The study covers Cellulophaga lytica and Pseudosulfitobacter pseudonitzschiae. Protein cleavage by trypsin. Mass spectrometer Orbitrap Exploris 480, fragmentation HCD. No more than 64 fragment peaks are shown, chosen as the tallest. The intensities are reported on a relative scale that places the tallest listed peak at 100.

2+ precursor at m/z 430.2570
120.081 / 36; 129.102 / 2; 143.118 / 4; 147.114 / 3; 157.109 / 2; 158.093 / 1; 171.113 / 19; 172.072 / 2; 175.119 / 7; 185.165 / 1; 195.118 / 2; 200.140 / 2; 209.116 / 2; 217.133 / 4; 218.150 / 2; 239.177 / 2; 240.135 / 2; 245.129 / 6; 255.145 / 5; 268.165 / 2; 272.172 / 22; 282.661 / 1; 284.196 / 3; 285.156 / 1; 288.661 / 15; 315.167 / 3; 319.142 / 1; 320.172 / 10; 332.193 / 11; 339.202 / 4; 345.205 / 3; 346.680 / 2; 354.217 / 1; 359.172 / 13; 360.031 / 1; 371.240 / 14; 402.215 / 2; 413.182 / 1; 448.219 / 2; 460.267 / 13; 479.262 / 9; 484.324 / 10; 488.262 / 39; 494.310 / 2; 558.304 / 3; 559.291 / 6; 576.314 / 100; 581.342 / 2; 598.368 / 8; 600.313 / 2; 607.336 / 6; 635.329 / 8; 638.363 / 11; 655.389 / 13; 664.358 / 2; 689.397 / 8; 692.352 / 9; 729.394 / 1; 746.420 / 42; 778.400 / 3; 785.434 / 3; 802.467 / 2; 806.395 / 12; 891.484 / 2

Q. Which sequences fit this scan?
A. IGLPFNAK
Certainty: 0.99
Also possible: none

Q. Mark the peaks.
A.
mz,ion
147.11,y1
218.15,y2
332.19,y3
479.26,y4
240.14,y4++
576.31,y5
288.66,y5++
689.40,y6
345.21,y6++
746.42,y7
171.11,b2
284.20,b3
129.10,y1-H2O
200.14,y2-H2O
315.17,y3-NH3
559.29,y5-NH3
729.39,y7-NH3
143.12,a2
217.13,int. PF-CO
245.13,int. PF
268.17,int. GLP
359.17,int. PFN
120.08,immonium F
Probably co-isolated: RYPAFGNLVPR [z=3] - y1 175.12, y2 272.17, b2 320.17, y3 371.24, y4 484.32, b4 488.26, y5 598.37, b5 635.33, y6 655.39, b6 692.35, b7 806.40